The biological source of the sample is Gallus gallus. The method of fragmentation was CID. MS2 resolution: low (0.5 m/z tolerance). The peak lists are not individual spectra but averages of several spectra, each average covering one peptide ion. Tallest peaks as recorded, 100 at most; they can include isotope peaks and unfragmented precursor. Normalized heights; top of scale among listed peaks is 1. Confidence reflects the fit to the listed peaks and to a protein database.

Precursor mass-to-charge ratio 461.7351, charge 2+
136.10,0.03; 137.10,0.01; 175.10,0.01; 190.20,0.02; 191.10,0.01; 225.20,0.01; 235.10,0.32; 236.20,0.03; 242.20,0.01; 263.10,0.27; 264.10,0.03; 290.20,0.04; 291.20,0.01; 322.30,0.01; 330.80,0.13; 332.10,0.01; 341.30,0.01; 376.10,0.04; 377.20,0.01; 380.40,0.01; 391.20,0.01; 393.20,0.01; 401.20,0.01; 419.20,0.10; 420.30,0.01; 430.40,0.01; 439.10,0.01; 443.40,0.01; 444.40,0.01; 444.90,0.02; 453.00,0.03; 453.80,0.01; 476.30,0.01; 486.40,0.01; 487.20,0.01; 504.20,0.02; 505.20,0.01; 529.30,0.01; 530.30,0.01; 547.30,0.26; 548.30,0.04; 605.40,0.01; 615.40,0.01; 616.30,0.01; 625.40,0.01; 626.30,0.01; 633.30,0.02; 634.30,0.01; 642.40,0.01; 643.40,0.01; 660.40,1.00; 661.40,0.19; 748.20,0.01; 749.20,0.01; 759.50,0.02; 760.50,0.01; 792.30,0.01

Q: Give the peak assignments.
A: a2 = 235.10, b2 = 263.10, y2 = 290.20, y5 2+ = 330.80, b3 = 376.10, b3 isotope = 377.20, y3 = 419.20, y3 isotope = 420.30, precursor-H2O 2+ = 453.00, y4 = 547.30, y4 isotope = 548.30, b5 = 633.30, b5 isotope = 634.30, y5 = 660.40, y5 isotope = 661.40, y6 = 759.50, y6 isotope = 760.50

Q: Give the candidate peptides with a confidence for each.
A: YVIQEDR
Confidence: confident
Not ruled out: none

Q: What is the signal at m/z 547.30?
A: At m/z 547.30 the ion is y4, which denotes the last 4 residues (QEDR), charge 1+.